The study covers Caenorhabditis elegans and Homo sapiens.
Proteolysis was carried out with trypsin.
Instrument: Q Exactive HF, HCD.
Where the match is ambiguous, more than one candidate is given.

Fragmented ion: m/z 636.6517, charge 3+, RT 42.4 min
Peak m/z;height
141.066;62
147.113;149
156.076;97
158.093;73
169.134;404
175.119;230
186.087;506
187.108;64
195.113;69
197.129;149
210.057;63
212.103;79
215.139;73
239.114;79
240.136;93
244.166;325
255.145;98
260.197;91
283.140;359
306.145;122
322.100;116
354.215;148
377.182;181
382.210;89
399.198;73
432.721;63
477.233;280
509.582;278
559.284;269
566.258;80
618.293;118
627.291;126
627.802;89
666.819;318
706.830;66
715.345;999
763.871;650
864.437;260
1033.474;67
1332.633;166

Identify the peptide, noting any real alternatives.
ANPVPPPNQEPAHPESAR
Estimated confidence: 99%

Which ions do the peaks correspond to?
y13^2 715.35, y14^2 763.87, b2 186.09, int PV-CO 169.13, b3 283.14, y12^2 666.82, y5 559.28, y8 864.44, y1 175.12, y12 1332.63, int PV 197.13, a4 354.22, y11^2 618.29, a3 255.15, b4 382.21, int PPNQE 566.26, int NP 212.10, a2 158.09, int PP 195.11, y13-NH3^2 706.83, y8^2 432.72